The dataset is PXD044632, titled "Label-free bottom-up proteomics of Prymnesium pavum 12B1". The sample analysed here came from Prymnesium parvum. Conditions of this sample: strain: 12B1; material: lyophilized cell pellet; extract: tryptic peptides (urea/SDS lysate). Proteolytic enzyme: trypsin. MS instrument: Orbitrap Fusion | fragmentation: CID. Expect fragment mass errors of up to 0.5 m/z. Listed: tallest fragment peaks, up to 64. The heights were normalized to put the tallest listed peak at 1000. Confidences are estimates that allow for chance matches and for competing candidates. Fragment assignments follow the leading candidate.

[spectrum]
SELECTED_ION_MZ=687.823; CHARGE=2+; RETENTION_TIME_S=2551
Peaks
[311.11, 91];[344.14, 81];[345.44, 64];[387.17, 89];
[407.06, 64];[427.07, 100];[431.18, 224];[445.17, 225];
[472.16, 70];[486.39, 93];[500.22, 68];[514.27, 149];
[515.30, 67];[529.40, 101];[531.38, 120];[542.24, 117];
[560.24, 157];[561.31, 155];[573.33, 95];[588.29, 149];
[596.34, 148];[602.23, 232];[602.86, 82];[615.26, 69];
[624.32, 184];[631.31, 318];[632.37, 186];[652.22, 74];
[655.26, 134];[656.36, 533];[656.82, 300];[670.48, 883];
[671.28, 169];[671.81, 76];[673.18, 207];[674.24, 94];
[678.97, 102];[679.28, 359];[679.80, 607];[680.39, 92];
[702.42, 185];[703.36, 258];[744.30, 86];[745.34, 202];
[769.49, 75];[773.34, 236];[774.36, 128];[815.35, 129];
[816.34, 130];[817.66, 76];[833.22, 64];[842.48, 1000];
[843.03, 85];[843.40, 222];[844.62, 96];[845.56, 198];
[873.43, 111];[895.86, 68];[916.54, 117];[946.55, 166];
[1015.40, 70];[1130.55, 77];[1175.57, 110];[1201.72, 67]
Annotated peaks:
311.11 → b3-H2O
387.17 → y8²⁺
431.18 → y4
542.24 → y5-H2O
560.24 → y5
602.23 → b6
631.31 → y6
655.26 → b7-H2O
673.18 → b7
674.24 → b7+i
679.28 → p-H2O²⁺
679.80 → p-NH3²⁺
702.42 → y7
744.30 → b8
773.34 → y8
774.36 → y8+i
815.35 → b9
Candidates, best first:
1. EAQMAAAAAENAAR (0.90)
PTMs: none
Theoretical neutral mass: 1373.6358 Da
Share of listed intensity explained: 31%
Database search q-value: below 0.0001
From protein: Uncharacterized protein (AB1Y20_015246, A0AB34JZK3)
Position in protein: 882-895
Precursor neutral mass: 1373.631 Da
Residues the ladder does not order: E1-A6, N11-R14